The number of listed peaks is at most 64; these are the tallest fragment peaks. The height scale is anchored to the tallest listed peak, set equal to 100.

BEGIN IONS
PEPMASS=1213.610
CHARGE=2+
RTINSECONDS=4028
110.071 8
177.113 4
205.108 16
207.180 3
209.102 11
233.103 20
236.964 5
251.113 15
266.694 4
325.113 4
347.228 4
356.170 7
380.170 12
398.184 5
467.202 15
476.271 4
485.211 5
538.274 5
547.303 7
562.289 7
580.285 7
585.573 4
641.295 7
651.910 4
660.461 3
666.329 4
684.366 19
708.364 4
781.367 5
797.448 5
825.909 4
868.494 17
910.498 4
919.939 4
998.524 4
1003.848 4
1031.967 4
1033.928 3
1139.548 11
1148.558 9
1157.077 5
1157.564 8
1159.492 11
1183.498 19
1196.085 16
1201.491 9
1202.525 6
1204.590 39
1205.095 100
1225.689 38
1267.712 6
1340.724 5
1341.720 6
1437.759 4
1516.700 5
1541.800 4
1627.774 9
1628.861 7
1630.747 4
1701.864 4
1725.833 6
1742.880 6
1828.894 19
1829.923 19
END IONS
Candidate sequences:
1. [Acetyl]-AHFSISNSAEDPFIAIHAESKL, secure
Mods: acetylation on the N-terminus | Chemical formula: C109H164N28O35 | Calculated mass: 2425.1914 Da | Matched intensity: 67% | Backbone bonds with an ion: 13 of 21 | Measured neutral mass: 2425.205 Da | Order taken from the database: S6-E10, P12-I14, S20-L22
Annotation:
110.071 → Imm-H
209.102 → int HA
233.103 → b_2-H2O
251.113 → b_2
347.228 → y_3
380.170 → b_3-H2O
398.184 → b_3
467.202 → b_4-H2O
476.271 → y_4
485.211 → b_4
547.303 → y_5
580.285 → b_5-H2O
684.366 → y_6
781.367 → b_7-H2O
797.448 → y_7
868.494 → y_8
1031.967 → b_19-NH3^2
1139.548 → b_21-NH3^2
1148.558 → y_21-NH3^2
1157.077 → y_21^2
1183.498 → b_11-H2O
1201.491 → b_11
1204.590 → p-H2O^2
1205.095 → p-NH3^2
1225.689 → y_11
1340.724 → y_12
1341.720 → y_12+i
1725.833 → b_16-NH3
1828.894 → y_17

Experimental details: The sample was sourced from Homo sapiens. These are HCD spectra.